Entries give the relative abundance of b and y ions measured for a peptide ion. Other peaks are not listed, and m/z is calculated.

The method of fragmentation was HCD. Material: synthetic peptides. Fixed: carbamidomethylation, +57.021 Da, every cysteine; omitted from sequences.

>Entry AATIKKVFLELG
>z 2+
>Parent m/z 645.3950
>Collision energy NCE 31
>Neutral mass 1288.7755
No.	MZ	Relative	assignment
1	143.081	610	b2
2	189.123	1000	y2
3	244.129	900	b3
4	318.166	180	y3
5	357.213	170	b4
6	431.250	60	y4
7	467.292	40	y8 2+
8	485.308	40	b5
9	486.816	80	b9 2+
10	523.834	110	y9 2+
11	551.337	510	b10 2+
12	574.358	400	y10 2+
13	578.318	60	y5
14	607.879	710	b11 2+
15	609.876	80	y11 2+
16	613.403	170	b6
17	712.472	310	b7
18	805.482	180	y7
19	859.540	550	b8
20	933.577	380	y8
21	972.624	390	b9
22	1046.661	130	y9
23	1101.667	400	b10
24	1147.708	110	y10

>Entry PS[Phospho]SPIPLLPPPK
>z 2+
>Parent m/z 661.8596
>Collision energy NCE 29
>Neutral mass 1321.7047
No.	MZ	Relative	assignment
1	244.166	60	y2
2	265.058	80	b2
3	341.218	140	y3
4	352.090	40	b3
5	381.250	80	y7 2+
6	438.271	1000	y4
7	486.318	30	y9 2+
8	529.834	10	y10 2+
9	551.355	50	y5
10	562.227	90	b5
11	664.439	10	y6
12	761.492	590	y7
13	772.364	20	b7
14	874.576	30	y8
15	885.448	30	b8
16	971.629	180	y9
17	1058.661	70	y10
18	1225.659	20	y11

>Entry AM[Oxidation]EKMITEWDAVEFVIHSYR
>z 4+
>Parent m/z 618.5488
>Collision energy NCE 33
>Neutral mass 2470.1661
No.	MZ	Relative	assignment
1	175.119	340	y1
2	219.080	160	b2
3	281.640	230	y4 2+
4	338.182	300	y2
5	411.198	50	b7 2+
6	425.214	480	y3
7	461.251	340	y7 2+
8	476.217	170	b4
9	525.772	380	y8 2+
10	562.273	1000	y4
11	575.306	510	y9 2+
12	607.258	210	b5
13	610.825	360	y10 2+
14	668.338	430	y11 2+
15	675.357	920	y5
16	720.342	290	b6
17	761.378	260	y12 2+
18	774.426	520	y6
19	821.390	160	b7
20	921.494	740	y7
21	950.432	350	b8
22	1050.537	760	y8
23	1149.605	160	y9

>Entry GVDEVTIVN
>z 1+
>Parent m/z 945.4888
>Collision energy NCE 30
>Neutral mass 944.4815
No.	MZ	Relative	assignment
1	133.061	90	y1
2	157.097	100	b2
3	232.129	530	y2
4	272.124	490	b3
5	401.167	1000	b4
6	446.261	120	y4
7	500.235	490	b5
8	601.283	580	b6
9	714.367	270	b7
10	813.435	80	b8

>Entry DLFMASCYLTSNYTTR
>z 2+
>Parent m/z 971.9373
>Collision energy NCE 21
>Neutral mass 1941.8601
No.	MZ	Relative	assignment
1	175.119	100	y1
2	229.118	130	b2
3	376.187	590	b3
4	377.214	230	y3
5	507.227	130	b4
6	540.278	150	y4
7	578.264	440	b5
8	654.321	160	y5
9	741.353	470	y6
10	784.348	110	y13 2+
11	825.327	110	b7
12	842.400	1000	y7
13	857.882	270	y14 2+
14	955.484	490	y8
15	1101.474	330	b9
16	1118.548	340	y9
17	1202.522	150	b10
18	1278.578	510	y10
19	1365.610	570	y11
20	1436.647	290	y12

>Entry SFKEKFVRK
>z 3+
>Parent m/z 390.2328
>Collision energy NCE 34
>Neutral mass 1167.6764
No.	MZ	Relative	assignment
1	147.113	520	y1
2	275.179	190	y4 2+
3	303.214	310	y2
4	402.282	400	y3
5	403.748	330	y6 2+
6	467.795	380	y7 2+
7	492.245	150	b4
8	541.329	330	y8 2+
9	549.351	1000	y4
10	677.446	790	y5
11	806.488	950	y6

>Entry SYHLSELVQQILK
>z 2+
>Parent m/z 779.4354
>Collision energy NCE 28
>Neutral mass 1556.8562
No.	MZ	Relative	assignment
1	147.113	100	y1
2	260.197	160	y2
3	373.281	80	y3
4	388.162	790	b3
5	465.240	10	b8 2+
6	501.246	340	b4
7	501.340	80	y4
8	529.269	60	b9 2+
9	588.278	100	b5
10	593.299	90	b10 2+
11	629.398	140	y5
12	649.841	40	b11 2+
13	654.388	1000	y11 2+
14	706.383	10	b12 2+
15	717.320	100	b6
16	728.466	150	y6
17	735.919	50	y12 2+
18	830.404	140	b7
19	841.551	140	y7
20	929.473	130	b8
21	970.593	140	y8
22	1057.625	750	y9
23	1170.709	420	y10
24	1185.590	90	b10
25	1298.674	90	b11
26	1307.768	50	y11
27	1411.758	40	b12

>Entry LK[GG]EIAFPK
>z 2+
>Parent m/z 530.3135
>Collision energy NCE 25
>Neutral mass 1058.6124
No.	MZ	Relative	assignment
1	147.113	70	y1
2	244.166	1000	y2
3	356.229	300	b2
4	391.234	220	y3
5	457.261	10	b7 2+
6	462.271	180	y4
7	473.771	420	y7 2+
8	485.272	140	b3
9	575.355	160	y5
10	598.356	90	b4
11	669.393	210	b5
12	704.398	990	y6
13	816.461	720	b6
14	913.514	40	b7
15	946.536	170	y7

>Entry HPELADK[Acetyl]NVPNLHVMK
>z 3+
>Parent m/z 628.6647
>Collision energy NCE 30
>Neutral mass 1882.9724
No.	MZ	Relative	assignment
1	147.113	170	y1
2	235.119	90	b2
3	278.153	60	y2
4	377.222	20	y3
5	417.211	140	b7 2+
6	419.734	260	y7 2+
7	469.268	30	y8 2+
8	474.233	100	b8 2+
9	477.246	50	b4
10	514.281	80	y4
11	523.767	110	b9 2+
12	548.283	90	b5
13	627.365	60	y5
14	663.310	90	b6
15	741.408	80	y6
16	754.386	30	b13 2+
17	838.460	1000	y7
18	873.964	50	y15 2+
19	937.529	50	y8
20	947.458	300	b8
21	1046.526	70	b9
22	1051.572	20	y9

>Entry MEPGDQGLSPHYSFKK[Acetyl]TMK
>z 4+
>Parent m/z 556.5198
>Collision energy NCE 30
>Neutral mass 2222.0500
No.	MZ	Relative	assignment
1	147.113	90	y1
2	261.090	280	b2
3	278.153	20	y2
4	379.201	20	y3
5	436.897	40	y10 3+
6	465.908	30	y11 3+
7	522.610	10	y13 3+
8	537.786	40	y8 2+
9	549.307	40	y4
10	606.316	150	y9 2+
11	654.842	230	y10 2+
12	654.996	1000	y17 3+
13	677.401	20	y5
14	698.358	200	y11 2+
15	715.272	20	b7
16	754.900	40	y12 2+
17	783.411	190	y13 2+
18	847.440	50	y14 2+
19	904.954	50	y15 2+
20	911.502	80	y7
21	933.464	150	y16 2+
22	1074.565	80	y8

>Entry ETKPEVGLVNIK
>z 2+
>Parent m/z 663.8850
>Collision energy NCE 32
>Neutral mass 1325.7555
No.	MZ	Relative	assignment
1	147.113	140	y1
2	231.098	30	b2
3	260.197	80	y2
4	359.193	20	b3
5	374.240	150	y3
6	473.308	100	y4
7	484.792	110	y9 2+
8	548.840	180	y10 2+
9	586.392	20	y5
10	599.364	30	y11 2+
11	643.414	210	y6
12	684.356	10	b6
13	742.482	140	y7
14	854.462	30	b8
15	871.525	80	y8
16	953.530	20	b9
17	968.578	1000	y9
18	1067.573	40	b10
19	1096.672	30	y10
20	1180.657	10	b11

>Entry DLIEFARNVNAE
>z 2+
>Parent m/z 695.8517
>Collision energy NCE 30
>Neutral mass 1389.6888
No.	MZ	Relative	assignment
1	148.060	390	y1
2	219.098	400	y2
3	229.118	1000	b2
4	333.140	120	y3
5	342.202	340	b3
6	471.245	170	b4
7	480.251	30	b8 2+
8	529.785	50	b9 2+
9	618.313	60	b5
10	622.325	110	b11 2+
11	702.353	260	y6
12	773.390	350	y7
13	845.452	90	b7
14	920.458	640	y8
15	959.495	190	b8
16	1049.501	820	y9
17	1058.563	290	b9
18	1162.585	230	y10
19	1172.606	260	b10
20	1243.643	50	b11

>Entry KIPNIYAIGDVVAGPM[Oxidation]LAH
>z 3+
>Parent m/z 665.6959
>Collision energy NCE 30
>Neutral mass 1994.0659
No.	MZ	Relative	assignment
1	156.077	130	y1
2	227.114	80	y2
3	242.186	120	b2
4	292.647	200	y5 2+
5	321.157	240	y6 2+
6	340.198	70	y3
7	356.676	260	y7 2+
8	365.218	60	b6 2+
9	400.737	110	b7 2+
10	406.210	120	y8 2+
11	453.282	20	b4
12	457.279	110	b8 2+
13	485.790	30	b9 2+
14	487.233	60	y4
15	543.303	190	b10 2+
16	566.366	100	b5
17	584.286	400	y5
18	592.837	160	b11 2+
19	641.308	970	y6
20	677.890	30	b13 2+
21	706.401	20	b14 2+
22	712.345	1000	y7
23	729.429	80	b6
24	800.466	320	b7
25	811.413	420	y8
26	910.482	30	y9
27	913.551	120	b8
28	970.572	40	b9
29	1025.508	30	y10
30	1082.530	70	y11
31	1085.599	680	b10
32	1184.667	420	b11
33	1283.736	40	b12

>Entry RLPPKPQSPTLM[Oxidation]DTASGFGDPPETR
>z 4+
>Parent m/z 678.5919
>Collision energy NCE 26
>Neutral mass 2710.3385
No.	MZ	Relative	assignment
1	270.192	87	b2
2	300.161	261	y5 2+
3	454.924	87	b12 3+
4	502.262	87	y4
5	526.948	174	b14 3+
6	579.638	43	b16 3+
7	599.315	1000	y5
8	608.364	130	b11 2+
9	681.882	174	b12 2+
10	714.342	87	y6
11	739.395	130	b13 2+
12	771.363	217	y7
13	789.919	130	b14 2+
14	825.438	174	b15 2+
15	868.954	87	b16 2+
16	897.464	217	b17 2+
17	918.432	87	y8
18	975.453	130	y9
19	1057.023	87	b20 2+
20	1062.485	130	y10